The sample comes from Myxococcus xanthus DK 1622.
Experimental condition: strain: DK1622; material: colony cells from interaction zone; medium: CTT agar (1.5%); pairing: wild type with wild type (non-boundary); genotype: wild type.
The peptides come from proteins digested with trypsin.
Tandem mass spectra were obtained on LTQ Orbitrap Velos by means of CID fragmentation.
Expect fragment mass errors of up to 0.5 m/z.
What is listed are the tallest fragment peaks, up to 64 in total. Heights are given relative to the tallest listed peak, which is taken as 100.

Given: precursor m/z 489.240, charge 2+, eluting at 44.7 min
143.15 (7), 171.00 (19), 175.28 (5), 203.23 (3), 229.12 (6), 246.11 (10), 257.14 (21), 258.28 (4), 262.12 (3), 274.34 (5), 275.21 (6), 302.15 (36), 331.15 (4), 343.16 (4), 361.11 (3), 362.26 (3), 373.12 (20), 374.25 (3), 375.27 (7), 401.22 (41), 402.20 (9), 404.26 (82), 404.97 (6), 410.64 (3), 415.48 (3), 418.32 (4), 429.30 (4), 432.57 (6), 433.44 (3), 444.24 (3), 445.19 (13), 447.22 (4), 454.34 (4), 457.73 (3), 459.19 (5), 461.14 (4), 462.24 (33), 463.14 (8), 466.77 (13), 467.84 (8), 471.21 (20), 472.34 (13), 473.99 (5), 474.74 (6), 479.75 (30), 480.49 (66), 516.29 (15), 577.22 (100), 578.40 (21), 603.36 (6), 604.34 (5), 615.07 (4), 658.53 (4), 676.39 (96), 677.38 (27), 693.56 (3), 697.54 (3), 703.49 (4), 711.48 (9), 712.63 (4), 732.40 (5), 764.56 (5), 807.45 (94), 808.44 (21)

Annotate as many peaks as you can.
| m/z | ion |
|---|---|
| 143.15 | a2 |
| 171.00 | b2 |
| 229.12 | y2-NH3 |
| 246.11 | y2 |
| 302.15 | b3 |
| 375.27 | y3 |
| 401.22 | b4 |
| 402.20 | b4 isotope |
| 404.26 | y7++ |
| 444.24 | y4-H2O |
| 445.19 | y4-NH3 |
| 462.24 | y4 |
| 463.14 | y4 isotope |
| 480.49 | precursor-H2O++ |
| 516.29 | b5 |
| 577.22 | y5 |
| 578.40 | y5 isotope |
| 603.36 | b6 |
| 676.39 | y6 |
| 677.38 | y6 isotope |
| 732.40 | b7 |
| 807.45 | y7 |
| 808.44 | y7 isotope |

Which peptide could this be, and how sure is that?
GIMVDSEAR
Probability correct: 99%

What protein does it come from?
Small ribosomal subunit protein uS8 (rpsH, Q1D761), residues 117 to 125.

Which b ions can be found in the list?
b2, b3, b4, b5, b6 and b7.

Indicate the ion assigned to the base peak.
The peak at m/z 577.22 is assigned to y5, which represents the last 5 residues (DSEAR), charge 1+.